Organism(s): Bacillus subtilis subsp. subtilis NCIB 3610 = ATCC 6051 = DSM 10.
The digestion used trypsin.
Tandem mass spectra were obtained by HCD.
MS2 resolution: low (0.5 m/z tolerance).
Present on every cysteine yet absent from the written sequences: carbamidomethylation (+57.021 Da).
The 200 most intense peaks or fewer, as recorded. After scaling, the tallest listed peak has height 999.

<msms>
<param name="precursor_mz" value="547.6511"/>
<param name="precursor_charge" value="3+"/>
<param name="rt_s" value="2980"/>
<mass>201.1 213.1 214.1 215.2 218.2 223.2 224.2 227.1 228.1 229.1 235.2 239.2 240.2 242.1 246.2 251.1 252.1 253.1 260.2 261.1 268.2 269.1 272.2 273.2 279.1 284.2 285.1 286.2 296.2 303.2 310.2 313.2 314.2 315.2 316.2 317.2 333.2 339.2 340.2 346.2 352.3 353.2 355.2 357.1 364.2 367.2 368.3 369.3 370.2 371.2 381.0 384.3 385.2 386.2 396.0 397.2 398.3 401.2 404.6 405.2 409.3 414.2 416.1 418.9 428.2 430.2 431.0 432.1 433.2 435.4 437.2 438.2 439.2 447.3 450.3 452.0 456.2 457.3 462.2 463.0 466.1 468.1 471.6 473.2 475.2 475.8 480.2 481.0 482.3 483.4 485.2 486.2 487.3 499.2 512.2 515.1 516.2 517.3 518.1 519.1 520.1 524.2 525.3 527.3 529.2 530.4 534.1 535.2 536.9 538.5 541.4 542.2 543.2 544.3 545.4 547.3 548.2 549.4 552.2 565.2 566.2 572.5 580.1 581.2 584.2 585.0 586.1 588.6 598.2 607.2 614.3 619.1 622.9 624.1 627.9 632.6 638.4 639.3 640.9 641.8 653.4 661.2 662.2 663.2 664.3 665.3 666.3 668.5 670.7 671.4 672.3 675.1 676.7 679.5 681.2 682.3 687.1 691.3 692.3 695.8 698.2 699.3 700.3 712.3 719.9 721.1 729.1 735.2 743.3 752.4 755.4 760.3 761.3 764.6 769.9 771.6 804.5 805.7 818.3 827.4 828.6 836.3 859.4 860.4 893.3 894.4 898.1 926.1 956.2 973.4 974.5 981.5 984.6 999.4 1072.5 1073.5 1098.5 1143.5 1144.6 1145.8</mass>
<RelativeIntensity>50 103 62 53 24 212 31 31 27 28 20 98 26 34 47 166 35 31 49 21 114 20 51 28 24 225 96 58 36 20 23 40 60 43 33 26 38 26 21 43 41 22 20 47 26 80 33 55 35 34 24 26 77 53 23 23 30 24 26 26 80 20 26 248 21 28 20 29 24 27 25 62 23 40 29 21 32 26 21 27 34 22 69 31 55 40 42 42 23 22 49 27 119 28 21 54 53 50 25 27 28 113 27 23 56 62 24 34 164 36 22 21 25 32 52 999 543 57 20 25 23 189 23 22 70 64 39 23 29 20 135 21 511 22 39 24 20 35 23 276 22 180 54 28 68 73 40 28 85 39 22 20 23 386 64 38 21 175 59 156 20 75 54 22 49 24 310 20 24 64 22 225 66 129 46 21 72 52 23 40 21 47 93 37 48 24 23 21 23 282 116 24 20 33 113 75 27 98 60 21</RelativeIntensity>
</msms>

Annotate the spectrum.
246.2 = y2+ | 409.3 = y3+ | 524.2 = y4+ | 661.2 = y5+ | 760.3 = y6+ | 859.4 = y7+ | 973.4 = y8+ | 487.3 = y8++ | 1072.5 = y9+ | 536.9 = y9++ | 1143.5 = y10+ | 572.5 = y10++ | 622.9 = y11++ | 679.5 = y12++ | 729.1 = y13++ | 764.6 = y14++ | 284.2 = b3+ | 397.2 = b4+ | 480.2 = b5-H2O+ | 614.3 = y11-NH3++ or y11-H2O++ | 525.3 = y4+ isotope | 662.2 = y5+ isotope | 761.3 = y6+ isotope | 860.4 = y7+ isotope | 974.5 = y8+ isotope | 1073.5 = y9+ isotope | 1144.6 = y10+ isotope

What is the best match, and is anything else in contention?
LAVLTAVNVVHDYVK (prob. 0.99)

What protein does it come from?
Cell division protein ZapA (zapA, P94542), residues 55 to 69.

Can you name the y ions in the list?
y2, y3, y4, y5, y6, y7, y8, y9, y10, y11, y12, y13 and y14.

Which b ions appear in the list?
b3 and b4.

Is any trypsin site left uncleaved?
Zero missed sites.